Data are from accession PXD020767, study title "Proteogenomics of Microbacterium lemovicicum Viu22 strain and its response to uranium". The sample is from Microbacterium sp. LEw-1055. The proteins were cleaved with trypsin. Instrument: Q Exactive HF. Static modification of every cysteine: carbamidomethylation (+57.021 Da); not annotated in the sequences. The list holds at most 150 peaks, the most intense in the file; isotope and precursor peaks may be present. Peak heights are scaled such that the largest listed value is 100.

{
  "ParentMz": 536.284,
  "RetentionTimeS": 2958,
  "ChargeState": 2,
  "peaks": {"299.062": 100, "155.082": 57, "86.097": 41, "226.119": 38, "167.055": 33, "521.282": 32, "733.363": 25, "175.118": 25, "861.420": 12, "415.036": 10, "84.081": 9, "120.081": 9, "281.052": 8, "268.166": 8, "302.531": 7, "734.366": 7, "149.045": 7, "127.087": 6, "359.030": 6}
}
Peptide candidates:
#1 LPGAPDAFQR	99%
Mods: none; Chemical formula: C48H74N14O14; Bond coverage: 5 of 9; Order taken from the database: L1-P2, P5-D6, A7-Q9
Fragment matches:
86.097 → immonium L/I
226.119 → PGA internal
521.282 → y4
733.363 → y6
175.118 → y1
861.420 → y8
120.081 → immonium F
268.166 → b3
734.366 → y6 iso1